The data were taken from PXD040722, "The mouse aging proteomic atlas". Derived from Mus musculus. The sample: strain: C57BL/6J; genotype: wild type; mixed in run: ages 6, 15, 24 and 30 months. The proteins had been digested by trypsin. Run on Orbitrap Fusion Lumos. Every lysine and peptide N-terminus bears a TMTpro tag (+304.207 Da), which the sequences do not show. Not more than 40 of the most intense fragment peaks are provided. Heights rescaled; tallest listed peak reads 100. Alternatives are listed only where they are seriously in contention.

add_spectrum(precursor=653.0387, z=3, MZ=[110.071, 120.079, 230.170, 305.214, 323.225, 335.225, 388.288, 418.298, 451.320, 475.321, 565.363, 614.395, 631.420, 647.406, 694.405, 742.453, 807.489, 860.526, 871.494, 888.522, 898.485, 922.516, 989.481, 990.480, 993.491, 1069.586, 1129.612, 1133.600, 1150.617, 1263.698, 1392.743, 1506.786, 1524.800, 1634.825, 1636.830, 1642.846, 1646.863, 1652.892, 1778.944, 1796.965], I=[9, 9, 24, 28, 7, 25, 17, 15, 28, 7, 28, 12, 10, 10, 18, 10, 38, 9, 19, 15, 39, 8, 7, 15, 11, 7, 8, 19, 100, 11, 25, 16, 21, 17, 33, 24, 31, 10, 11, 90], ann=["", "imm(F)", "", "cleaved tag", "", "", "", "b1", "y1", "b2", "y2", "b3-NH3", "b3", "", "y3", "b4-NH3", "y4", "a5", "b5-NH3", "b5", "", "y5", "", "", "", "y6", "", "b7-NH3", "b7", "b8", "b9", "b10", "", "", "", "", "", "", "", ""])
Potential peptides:
  LGRQEFDLENK: 0.99
Modifications: only the fixed ones
Chemical formula: C74[13C]14H143N19[15N]4O26
Mass error: +0.9 ppm
Matched intensity: 51%
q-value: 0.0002